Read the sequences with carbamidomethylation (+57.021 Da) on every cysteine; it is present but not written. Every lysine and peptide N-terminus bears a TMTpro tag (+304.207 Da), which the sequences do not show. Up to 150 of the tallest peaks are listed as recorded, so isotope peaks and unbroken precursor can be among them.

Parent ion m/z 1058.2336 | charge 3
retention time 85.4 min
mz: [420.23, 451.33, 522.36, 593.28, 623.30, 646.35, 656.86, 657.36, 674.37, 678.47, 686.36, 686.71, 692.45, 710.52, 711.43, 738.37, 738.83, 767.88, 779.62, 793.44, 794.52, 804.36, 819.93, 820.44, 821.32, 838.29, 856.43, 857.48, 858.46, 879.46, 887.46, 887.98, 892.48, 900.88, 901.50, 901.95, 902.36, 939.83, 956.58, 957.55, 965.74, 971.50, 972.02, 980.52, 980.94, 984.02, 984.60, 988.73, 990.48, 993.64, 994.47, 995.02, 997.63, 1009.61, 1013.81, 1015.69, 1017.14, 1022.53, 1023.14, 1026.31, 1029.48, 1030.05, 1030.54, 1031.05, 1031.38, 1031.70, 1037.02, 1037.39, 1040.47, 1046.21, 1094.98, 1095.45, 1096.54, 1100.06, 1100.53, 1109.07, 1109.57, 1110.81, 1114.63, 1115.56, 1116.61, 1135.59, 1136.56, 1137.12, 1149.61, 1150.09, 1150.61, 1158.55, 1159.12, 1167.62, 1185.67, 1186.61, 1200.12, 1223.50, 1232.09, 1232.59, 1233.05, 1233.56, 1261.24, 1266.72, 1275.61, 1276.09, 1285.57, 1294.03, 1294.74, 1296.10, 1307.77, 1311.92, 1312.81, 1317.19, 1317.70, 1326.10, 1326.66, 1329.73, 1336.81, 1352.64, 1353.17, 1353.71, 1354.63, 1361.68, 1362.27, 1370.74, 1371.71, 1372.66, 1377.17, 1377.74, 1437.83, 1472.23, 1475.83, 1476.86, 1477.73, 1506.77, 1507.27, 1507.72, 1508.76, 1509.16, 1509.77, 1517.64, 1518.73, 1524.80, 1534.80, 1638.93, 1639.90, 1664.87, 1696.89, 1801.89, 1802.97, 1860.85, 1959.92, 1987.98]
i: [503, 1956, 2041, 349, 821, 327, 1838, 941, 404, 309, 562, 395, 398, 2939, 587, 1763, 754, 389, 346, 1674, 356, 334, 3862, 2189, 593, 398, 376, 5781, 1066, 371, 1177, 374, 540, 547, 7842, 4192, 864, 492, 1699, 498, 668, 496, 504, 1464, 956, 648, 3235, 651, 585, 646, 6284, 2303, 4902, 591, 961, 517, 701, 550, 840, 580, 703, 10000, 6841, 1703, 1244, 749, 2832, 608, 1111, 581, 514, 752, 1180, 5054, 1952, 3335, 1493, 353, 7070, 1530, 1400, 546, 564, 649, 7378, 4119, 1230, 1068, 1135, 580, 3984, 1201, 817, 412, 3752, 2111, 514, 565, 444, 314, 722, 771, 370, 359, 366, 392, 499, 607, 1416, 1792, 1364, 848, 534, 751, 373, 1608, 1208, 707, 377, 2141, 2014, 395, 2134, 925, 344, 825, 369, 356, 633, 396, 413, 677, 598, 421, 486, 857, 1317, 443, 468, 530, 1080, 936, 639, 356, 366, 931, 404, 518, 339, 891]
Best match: DKYTPVYYYWAGTVM(ox)STAK
Posterior probability: 99%
PTMs: oxidation on M15 | Elemental formula: C130[13C]21H225N25[15N]6O40S | Matched intensity: 56% | Protein match: Uncharacterized protein (KY5_6403c, A0A291QI82) | Observed mass: 3171.679 Da | Stretches of unproven order: K2-Y3, T4-P5, G12-T13
Fragment annotation: 1030.05 is b11++, 901.50 is b9++, 1149.61 is b14-H2O++, 1114.63 is y8, 994.47 is b10++, 857.48 is y5, 1100.06 is b13-H2O++, 997.63 is b3-H2O, 1185.67 is y9, 819.93 is b8++, 1232.09 is b15++, 1109.07 is b13++, 710.52 is y4, 1361.68 is b18++, 1371.71 is y10, 522.36 is y2, 451.33 is y1, 656.86 is b6++, 1317.19 is b17-H2O++, 738.37 is b7++, 956.58 is y6, 1115.56 is y8 iso1, 980.52 is y14++, 1312.81 is b6, 1353.17 is b18-NH3++ or b18-H2O++, 1186.61 is y9 iso1, 1096.54 is y8-H2O, 1534.80 is y11, 1158.55 is b14++, 858.46 is y5 iso1, 1638.93 is b8, 1801.89 is b9, 1372.66 is y10 iso1, 1987.98 is b10, 1326.10 is b17++, 623.30 is y3, 1275.61 is b16++, 1639.90 is b8 iso1, 1475.83 is b7, 711.43 is y4 iso1, 1167.62 is y9-H2O, 686.36 is y10++, 1860.85 is y13, 1015.69 is b3, 420.23 is b1, 957.55 is y6 iso1, 1802.97 is b9 iso1, 692.45 is y4-H2O, 1476.86 is b7 iso1, 767.88 is y11++, 1294.74 is b6-H2O, 1959.92 is y14

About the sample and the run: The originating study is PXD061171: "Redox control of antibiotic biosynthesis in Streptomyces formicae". Species sampled: Streptomyces formicae. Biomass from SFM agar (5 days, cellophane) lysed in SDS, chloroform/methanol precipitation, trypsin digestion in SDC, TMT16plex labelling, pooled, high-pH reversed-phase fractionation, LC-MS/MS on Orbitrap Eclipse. Recorded for this sample: material: whole-cell biomass; medium: SFM agar; time: 5 days growth. Digestion: trypsin. The peptide ions were fragmented by CID; the mass spectrometer was Orbitrap Eclipse. Expect fragment mass errors of up to 0.5 m/z.